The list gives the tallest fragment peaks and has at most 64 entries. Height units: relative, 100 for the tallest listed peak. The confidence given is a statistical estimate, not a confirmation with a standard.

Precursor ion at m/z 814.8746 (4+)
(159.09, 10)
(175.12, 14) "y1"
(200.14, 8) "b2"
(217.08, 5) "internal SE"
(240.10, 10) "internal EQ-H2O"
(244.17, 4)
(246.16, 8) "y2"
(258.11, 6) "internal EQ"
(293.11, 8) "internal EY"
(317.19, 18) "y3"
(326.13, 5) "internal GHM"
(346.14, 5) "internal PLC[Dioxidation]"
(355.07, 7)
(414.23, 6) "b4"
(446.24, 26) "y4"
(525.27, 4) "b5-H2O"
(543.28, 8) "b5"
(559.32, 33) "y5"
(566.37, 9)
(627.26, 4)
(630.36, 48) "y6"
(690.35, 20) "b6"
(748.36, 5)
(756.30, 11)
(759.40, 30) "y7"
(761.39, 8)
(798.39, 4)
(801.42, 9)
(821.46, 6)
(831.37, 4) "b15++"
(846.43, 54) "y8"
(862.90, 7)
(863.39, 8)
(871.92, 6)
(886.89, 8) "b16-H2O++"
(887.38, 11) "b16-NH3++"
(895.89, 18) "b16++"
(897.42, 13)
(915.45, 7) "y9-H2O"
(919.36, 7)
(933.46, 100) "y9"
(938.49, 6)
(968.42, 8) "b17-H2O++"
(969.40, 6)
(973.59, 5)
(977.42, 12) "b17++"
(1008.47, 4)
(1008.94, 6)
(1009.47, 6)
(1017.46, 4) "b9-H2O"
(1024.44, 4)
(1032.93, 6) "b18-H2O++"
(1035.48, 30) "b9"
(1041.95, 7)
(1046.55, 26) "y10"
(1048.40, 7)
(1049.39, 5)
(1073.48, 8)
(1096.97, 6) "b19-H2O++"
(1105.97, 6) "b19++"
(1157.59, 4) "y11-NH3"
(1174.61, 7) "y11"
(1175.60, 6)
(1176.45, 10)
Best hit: AKVDEFPLC[Dioxidation]GHMVSDEYEQLSSEALEAAR
Match probability: 0.80
Close rivals: none in contention
Measured neutral mass: 3255.469 Da

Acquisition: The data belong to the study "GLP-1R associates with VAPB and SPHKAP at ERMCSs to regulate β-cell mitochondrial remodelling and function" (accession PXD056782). Source organism: Rattus norvegicus. Sample details: material: beta cell line (insulinoma cells); extract: anti-FLAG co-immunoprecipitate, on-bead tryptic digest. Protein cleavage by trypsin. Fragmentation by HCD; spectra measured on Q Exactive.